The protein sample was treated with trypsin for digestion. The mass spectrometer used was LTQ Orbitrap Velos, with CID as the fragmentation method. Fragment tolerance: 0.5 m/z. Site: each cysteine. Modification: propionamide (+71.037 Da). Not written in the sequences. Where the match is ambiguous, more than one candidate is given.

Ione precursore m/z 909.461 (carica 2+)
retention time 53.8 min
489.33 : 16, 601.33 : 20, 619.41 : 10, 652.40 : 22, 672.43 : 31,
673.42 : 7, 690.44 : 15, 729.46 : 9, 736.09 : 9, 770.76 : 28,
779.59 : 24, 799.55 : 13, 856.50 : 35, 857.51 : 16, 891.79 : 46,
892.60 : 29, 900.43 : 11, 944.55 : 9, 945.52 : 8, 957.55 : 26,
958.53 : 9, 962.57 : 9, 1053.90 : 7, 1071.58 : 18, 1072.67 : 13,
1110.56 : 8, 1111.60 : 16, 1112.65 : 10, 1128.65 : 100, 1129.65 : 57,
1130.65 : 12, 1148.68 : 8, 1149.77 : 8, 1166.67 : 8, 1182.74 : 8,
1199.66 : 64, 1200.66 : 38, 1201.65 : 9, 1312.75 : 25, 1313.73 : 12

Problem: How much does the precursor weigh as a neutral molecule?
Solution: 1816.907 Da, i.e. (m/z − 1.00728) × 2.

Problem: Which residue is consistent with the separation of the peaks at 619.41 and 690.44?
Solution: That is a gap of 71.03, so it matches alanine (A) (residue mass 71.04).

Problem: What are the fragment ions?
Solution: 489.33: y4+ | 601.33: b6-H2O+ | 619.41: b6+ | 652.40: y5+ | 672.43: b7-H2O+ | 690.44: b7+ | 729.46: b8-H2O+ | 736.09: y14++ | 779.59: y15++ | 799.55: y6+ | 856.50: y7+ | 857.51: y7+ M+1 | 900.43: precursor-H2O++ | 944.55: b10-H2O+ | 957.55: y8+ | 958.53: y8+ M+1 | 962.57: b10+ | 1071.58: y9+ | 1072.67: y9+ M+1 | 1110.56: y10-H2O+ | 1111.60: y10-NH3+ | 1112.65: y10-NH3+ M+1 | 1128.65: y10+ | 1129.65: y10+ M+1 | 1148.68: b12-H2O+ | 1166.67: b12+ | 1199.66: y11+ | 1200.66: y11+ M+1 | 1312.75: y12+ | 1313.73: y12+ M+1

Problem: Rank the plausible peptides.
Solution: IFSGTLAGNTGFYNVTR (0.99)

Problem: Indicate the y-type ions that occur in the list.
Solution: y4, y5, y6, y7, y8, y9, y10, y11, y12, y14 and y15.